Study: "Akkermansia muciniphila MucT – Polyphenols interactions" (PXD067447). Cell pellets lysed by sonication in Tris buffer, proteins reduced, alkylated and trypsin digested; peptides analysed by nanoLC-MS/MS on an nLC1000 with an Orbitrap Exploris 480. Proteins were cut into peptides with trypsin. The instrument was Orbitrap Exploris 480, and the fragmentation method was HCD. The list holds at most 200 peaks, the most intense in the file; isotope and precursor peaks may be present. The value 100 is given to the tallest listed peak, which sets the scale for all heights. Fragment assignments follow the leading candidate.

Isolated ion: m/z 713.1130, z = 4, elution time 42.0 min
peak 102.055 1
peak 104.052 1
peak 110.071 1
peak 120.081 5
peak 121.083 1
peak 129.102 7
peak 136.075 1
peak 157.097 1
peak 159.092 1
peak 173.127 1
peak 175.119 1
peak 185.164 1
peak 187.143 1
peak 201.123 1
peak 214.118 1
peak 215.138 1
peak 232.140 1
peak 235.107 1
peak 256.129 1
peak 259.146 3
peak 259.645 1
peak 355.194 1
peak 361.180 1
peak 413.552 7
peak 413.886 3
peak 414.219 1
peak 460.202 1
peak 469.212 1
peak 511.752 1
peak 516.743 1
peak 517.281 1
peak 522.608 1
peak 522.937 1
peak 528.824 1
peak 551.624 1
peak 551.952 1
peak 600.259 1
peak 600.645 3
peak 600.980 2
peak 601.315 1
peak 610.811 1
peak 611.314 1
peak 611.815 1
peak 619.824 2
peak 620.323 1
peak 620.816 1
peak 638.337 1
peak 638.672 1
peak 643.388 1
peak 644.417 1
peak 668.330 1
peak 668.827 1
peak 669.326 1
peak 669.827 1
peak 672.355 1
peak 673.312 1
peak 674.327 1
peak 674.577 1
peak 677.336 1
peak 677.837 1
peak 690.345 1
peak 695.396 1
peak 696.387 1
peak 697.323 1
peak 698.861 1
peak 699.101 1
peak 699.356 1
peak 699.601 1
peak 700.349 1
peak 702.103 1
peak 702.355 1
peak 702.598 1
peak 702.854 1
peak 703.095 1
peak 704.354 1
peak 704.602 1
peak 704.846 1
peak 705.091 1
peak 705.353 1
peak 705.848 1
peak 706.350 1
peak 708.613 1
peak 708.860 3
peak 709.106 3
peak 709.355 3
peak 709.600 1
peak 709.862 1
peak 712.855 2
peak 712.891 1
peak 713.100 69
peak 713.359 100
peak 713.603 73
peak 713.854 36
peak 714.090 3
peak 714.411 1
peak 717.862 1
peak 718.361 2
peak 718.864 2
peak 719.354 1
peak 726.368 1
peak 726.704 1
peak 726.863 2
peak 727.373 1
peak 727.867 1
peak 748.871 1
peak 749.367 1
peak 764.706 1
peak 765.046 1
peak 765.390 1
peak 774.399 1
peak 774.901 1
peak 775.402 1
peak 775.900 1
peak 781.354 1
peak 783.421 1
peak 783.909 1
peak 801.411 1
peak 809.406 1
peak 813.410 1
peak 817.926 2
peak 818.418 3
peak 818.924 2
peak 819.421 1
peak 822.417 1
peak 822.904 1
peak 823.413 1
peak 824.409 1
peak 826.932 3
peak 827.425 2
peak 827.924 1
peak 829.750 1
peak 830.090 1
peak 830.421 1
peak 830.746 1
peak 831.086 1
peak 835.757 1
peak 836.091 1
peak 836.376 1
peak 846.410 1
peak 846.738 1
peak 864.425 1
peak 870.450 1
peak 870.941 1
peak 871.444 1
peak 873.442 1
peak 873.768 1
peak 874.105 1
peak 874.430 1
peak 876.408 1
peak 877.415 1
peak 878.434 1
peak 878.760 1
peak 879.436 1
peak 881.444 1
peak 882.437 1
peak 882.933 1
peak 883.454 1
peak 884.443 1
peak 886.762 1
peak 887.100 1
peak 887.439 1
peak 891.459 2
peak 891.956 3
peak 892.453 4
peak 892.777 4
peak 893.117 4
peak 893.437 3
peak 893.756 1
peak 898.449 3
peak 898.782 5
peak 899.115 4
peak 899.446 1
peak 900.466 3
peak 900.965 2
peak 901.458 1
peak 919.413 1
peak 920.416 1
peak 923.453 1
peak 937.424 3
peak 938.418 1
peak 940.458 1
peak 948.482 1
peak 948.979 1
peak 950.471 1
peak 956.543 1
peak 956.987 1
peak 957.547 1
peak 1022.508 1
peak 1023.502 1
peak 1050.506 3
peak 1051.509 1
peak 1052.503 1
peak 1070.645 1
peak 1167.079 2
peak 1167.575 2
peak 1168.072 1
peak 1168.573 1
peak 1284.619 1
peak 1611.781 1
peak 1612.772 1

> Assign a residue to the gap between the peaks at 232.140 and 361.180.
The spacing comes out at 129.040. That corresponds to glutamate (E), residue mass 129.043.

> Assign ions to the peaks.
Imm-E at 102.055, Imm-M at 104.052, Imm-F at 120.081, Imm-F M+1 at 121.083, a2 at 129.102, Imm-Y at 136.075, b2 at 157.097, int. SL-CO at 173.127, y1 at 175.119, int. TI-CO at 187.143, int. SL at 201.123, b3 at 214.118, int. TI at 215.138, y2 at 232.140, int. FS at 235.107, y4(2+) at 259.146, y4(2+) M+1 at 259.645, y3 at 361.180, y10(3+) at 413.552, y10(3+) M+1 at 413.886, y10(3+) M+2 at 414.219, b9-H2O(2+) at 460.202, b9(2+) at 469.212, b10-H2O(2+) at 516.743, y4 at 517.281, y13(3+) at 522.608, y14(3+) at 551.624, y15(3+) at 600.645, y15(3+) M+1 at 600.980, y15(3+) M+2 at 601.315, y10-H2O(2+) at 610.811, y10-NH3(2+) at 611.314, y10-NH3(2+) M+1 at 611.815, y10(2+) at 619.824, y10(2+) M+1 at 620.323, y16(3+) at 638.337, y16(3+) M+1 at 638.672, y11-H2O(2+) at 668.330, y11-NH3(2+) at 668.827, y11-NH3(2+) M+1 at 669.326, y11-NH3(2+) M+2 at 669.827, b7 at 673.312, y11(2+) at 677.336, y11(2+) M+1 at 677.837, b13-H2O(2+) at 690.345, b13(2+) at 699.356, parent-H2O(4+) at 708.613, parent-NH3(4+) at 708.860, parent-NH3(4+) M+1 at 709.106, parent-NH3(4+) M+2 at 709.355, parent-NH3(4+) M+3 at 709.600, y12-H2O(2+) at 717.862, y12-NH3(2+) at 718.361, y12-NH3(2+) M+1 at 718.864, y18(3+) at 726.368, y18(3+) M+1 at 726.704, y12(2+) at 726.863, b14(2+) at 748.871, b14(2+) M+1 at 749.367, y19(3+) at 764.706, y19(3+) M+1 at 765.046, y13-H2O(2+) at 774.399, y13-NH3(2+) at 774.901, y13-NH3(2+) M+1 at 775.402, y13-NH3(2+) M+2 at 775.900, y13(2+) at 783.421, y14-H2O(2+) at 817.926, y14-NH3(2+) at 818.418, y14-NH3(2+) M+1 at 818.924, y14-NH3(2+) M+2 at 819.421, y14(2+) at 826.932, y21(3+) at 835.757, y21(3+) M+1 at 836.091, b8 at 836.376, b23(3+) at 873.442, b23(3+) M+1 at 873.768, b23(3+) M+2 at 874.105, y22(3+) at 879.436, y15-H2O(2+) at 891.459, y15-NH3(2+) at 891.956, y15-NH3(2+) M+1 at 892.453, y23(3+) at 898.449, y23(3+) M+1 at 898.782, y23(3+) M+2 at 899.115, y23(3+) M+3 at 899.446, y15(2+) at 900.466, y15(2+) M+1 at 900.965, b9-H2O at 919.413, b9-H2O M+1 at 920.416, b9 at 937.424, y16-NH3(2+) at 948.482, y16-NH3(2+) M+1 at 948.979, parent(3+) at 950.471, y16(2+) at 956.987, a10 at 1022.508, a10 M+1 at 1023.502, b10 at 1050.506, b10 M+1 at 1051.509, b21(2+) at 1167.079, b21(2+) M+1 at 1167.575, b21(2+) M+2 at 1168.072, b21(2+) M+3 at 1168.573, b12 at 1284.619, b15 at 1611.781, b15 M+1 at 1612.772

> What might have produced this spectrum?
- GVGMGRDYTIFSLVDGRVFFDREGR, 0.99